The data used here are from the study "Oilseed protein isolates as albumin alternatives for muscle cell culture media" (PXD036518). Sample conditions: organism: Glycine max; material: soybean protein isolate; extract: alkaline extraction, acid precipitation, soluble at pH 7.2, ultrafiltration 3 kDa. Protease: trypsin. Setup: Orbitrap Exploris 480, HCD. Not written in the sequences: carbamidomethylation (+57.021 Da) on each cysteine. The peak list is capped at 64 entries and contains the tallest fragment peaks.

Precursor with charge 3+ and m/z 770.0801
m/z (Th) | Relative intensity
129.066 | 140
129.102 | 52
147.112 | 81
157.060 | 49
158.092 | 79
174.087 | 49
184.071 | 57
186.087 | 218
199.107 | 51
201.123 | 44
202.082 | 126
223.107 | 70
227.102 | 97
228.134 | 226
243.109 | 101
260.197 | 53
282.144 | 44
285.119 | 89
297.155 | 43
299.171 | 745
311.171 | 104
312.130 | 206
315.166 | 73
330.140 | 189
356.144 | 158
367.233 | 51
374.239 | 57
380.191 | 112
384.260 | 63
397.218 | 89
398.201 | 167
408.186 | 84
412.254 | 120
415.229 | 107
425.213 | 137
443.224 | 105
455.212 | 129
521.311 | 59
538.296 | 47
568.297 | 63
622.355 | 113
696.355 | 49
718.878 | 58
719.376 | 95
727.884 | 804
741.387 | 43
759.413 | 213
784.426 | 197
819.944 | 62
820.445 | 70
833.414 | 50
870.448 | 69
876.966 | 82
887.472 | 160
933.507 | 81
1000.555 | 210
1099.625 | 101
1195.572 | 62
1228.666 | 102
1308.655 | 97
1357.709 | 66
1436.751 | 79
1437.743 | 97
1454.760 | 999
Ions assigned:
m/z 129.066: b2
m/z 129.102: y1-H2O
m/z 147.112: y1
m/z 158.092: internal AN-CO
m/z 174.087: internal NS-CO
m/z 184.071: internal NS-H2O
m/z 186.087: internal AN
m/z 199.107: internal PE-CO
m/z 201.123: internal SL
m/z 202.082: internal NS
m/z 227.102: internal PE
m/z 228.134: internal LN
m/z 243.109: b3
m/z 260.197: y2
m/z 297.155: internal NSL-H2O
m/z 299.171: internal LNA
m/z 312.130: b4-H2O
m/z 315.166: internal NSL
m/z 330.140: b4
m/z 356.144: internal PEE
m/z 374.239: y3
m/z 412.254: internal LLNA
m/z 415.229: a5
m/z 425.213: b5-H2O
m/z 443.224: b5
m/z 455.212: internal PEEV
m/z 521.311: y4
m/z 538.296: b6-H2O
m/z 568.297: internal PEEVI
m/z 622.355: y5
m/z 696.355: internal PEEVIQ
m/z 718.878: y12-H2O^2
m/z 719.376: y12-NH3^2
m/z 727.884: y12^2
m/z 741.387: b8
m/z 759.413: y6
m/z 784.426: y13^2
m/z 819.944: y14^2
m/z 820.445: y14^2 isotope
m/z 870.448: y7-NH3
m/z 876.966: y15^2
m/z 887.472: y7
m/z 933.507: y16^2
m/z 1000.555: y8
m/z 1099.625: y9
m/z 1228.666: y10
m/z 1357.709: y11
m/z 1436.751: y12-H2O
m/z 1437.743: y12-NH3
m/z 1454.760: y12
Potential peptides:
1. GANSLLNALPEEVIQHTFNLK (99%)
Modifications: none
Formula: C103H166N28O32
Calculated monoisotopic mass: 2307.2223 Da
Bond coverage: 19 of 20
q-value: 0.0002
Observed mass: 2307.218 Da